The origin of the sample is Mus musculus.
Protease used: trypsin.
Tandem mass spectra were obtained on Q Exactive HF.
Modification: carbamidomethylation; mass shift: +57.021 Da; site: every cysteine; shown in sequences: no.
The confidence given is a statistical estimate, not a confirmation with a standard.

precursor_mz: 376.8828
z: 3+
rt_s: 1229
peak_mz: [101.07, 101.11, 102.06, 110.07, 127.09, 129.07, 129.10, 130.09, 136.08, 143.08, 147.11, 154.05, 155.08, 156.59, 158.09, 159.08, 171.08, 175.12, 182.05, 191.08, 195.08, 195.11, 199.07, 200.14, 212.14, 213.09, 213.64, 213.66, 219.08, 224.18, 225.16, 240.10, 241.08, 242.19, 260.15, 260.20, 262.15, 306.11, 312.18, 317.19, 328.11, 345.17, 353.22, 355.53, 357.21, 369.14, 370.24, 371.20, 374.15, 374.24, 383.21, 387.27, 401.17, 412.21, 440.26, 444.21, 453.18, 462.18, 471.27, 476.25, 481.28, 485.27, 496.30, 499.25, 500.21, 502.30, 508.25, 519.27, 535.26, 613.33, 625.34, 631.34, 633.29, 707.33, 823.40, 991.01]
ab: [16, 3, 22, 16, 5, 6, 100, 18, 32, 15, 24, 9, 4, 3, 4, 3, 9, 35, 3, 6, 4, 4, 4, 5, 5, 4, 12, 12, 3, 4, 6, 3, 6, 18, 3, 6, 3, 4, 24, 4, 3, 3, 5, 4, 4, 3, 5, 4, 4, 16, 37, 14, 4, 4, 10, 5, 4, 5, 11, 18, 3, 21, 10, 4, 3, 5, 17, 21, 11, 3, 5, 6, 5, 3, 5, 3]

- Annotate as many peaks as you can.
  y1 +K (147.11), y2 +L (260.20), y3 +N (374.24), y4 +Q (502.30), y5 +E (631.34), b2 +KL (242.19), b3 +Q (370.24), y1-H2O (129.10), y1-NH3 (130.09), y3-NH3 (357.21), y4-NH3 (485.27), y5-H2O (613.33), y6-H2O^2 (371.20), b2-H2O (224.18), b2-NH3 (225.16), b3-NH3 (353.22), b4-NH3 (481.28), a1 (101.11), Q immonium (101.07), E immonium (102.06)

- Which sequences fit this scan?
  KLQQEQNLK - confident

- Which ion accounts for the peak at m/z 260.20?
  Ion: y2. m/z: 260.20. Corresponds to the last 2 residues (LK), charge 1+.